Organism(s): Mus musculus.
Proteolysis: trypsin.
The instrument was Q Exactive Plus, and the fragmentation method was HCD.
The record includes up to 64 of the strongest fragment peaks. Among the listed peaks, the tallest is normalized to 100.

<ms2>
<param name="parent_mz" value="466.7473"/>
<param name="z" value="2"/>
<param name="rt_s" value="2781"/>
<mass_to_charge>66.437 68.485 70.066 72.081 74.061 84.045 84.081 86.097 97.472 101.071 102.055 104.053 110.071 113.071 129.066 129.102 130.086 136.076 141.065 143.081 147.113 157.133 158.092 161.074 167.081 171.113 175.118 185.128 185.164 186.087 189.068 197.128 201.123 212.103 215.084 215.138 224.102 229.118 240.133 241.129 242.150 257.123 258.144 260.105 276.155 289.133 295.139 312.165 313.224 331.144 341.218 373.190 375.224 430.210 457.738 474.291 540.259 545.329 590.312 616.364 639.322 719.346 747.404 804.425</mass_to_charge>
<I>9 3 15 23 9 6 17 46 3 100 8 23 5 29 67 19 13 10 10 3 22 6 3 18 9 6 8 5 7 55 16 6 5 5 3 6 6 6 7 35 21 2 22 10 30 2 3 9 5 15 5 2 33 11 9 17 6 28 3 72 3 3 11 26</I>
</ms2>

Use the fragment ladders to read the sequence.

For the precursor at m/z 466.7473 in charge state 2+, the neutral mass is 931.480 Da.

We read the y series from the C-terminus, starting from water plus a proton (19.018):
y1 147.113: +128.095 = K
y2 276.155: +129.042 = E
y3 375.224: +99.069 = V
y4 474.291: +99.067 = V
y5 545.329: +71.038 = A
y6 616.364: +71.035 = A
y7 747.404: +131.040 = M
y8 804.425: +57.021 = G
Taking the last y ion from MH+ leaves 128.06 = tentatively Q, or A + G, order unknown

Beginning at a proton (1.007), read the b ions from the N-terminus:
b ion 129.066: +128.059 = tentatively Q, or A + G, order unknown
b ion 186.087: +57.021 = G

That gives {128.059}GMAAVVEK; these steps do not settle the rest.

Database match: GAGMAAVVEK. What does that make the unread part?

GA accounts for the 128.059 gap (calc. 128.059).
Total: 931.480 Da calculated, 931.480 Da from the precursor.

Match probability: 99%
Matched peaks: 72.08 -> imm. V, 84.05 -> imm. E-H2O, 84.08 -> imm. K-NH3, 101.07 -> a2, 102.06 -> imm. E, 104.05 -> imm. M, 129.07 -> b2, 129.10 -> y1-H2O, 130.09 -> y1-NH3, 143.08 -> internal AA, 147.11 -> y1, 158.09 -> a3, 161.07 -> internal GM-CO, 171.11 -> internal AV, 186.09 -> b3, 189.07 -> internal GM, 201.12 -> internal VE-CO, 229.12 -> internal VE, 242.15 -> internal AAV, 258.14 -> y2-H2O, 260.11 -> internal AGM, 276.16 -> y2, 331.14 -> internal AGMA, 341.22 -> internal AAVV, 373.19 -> internal MAAV, 375.22 -> y3, 457.74 -> precursor-H2O 2+, 474.29 -> y4, 540.26 -> b7-H2O, 545.33 -> y5, 616.36 -> y6, 639.32 -> b8-H2O, 747.40 -> y7, 804.43 -> y8